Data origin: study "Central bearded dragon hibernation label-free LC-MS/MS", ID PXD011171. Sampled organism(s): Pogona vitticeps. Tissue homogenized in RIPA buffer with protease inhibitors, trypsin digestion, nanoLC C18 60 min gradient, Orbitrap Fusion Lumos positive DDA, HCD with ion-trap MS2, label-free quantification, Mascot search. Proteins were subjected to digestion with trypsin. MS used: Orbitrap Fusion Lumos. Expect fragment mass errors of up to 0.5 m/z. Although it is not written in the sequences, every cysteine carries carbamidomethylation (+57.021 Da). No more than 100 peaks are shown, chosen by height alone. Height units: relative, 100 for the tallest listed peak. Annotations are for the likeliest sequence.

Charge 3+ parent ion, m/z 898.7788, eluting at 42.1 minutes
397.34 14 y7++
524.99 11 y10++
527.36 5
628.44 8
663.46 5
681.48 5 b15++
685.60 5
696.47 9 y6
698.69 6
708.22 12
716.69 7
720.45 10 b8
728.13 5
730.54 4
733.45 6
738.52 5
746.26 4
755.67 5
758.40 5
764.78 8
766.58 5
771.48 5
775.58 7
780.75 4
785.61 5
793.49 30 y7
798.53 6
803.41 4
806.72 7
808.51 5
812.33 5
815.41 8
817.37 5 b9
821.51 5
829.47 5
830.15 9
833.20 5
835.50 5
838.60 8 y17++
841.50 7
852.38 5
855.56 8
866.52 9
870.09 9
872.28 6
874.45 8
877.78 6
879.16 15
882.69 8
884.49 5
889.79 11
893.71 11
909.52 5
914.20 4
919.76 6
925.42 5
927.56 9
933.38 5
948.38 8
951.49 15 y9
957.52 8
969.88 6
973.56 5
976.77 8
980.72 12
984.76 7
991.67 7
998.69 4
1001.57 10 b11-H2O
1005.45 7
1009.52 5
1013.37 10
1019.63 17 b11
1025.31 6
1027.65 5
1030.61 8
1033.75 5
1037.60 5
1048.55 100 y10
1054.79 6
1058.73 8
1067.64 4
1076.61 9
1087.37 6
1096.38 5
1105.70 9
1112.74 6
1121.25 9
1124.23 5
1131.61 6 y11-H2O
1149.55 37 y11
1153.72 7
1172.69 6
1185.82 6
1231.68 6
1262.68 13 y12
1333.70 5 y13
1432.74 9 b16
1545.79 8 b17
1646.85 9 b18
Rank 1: TGKSGTSTPTTPGSTAITPGTPPSYSSR [probable]
Mass error: +0.1 ppm
Bond coverage: 10 of 27
Neutral mass: 2693.315 Da
Order taken from the database: T1-T8, P12-T15, G20-T21, P23-R28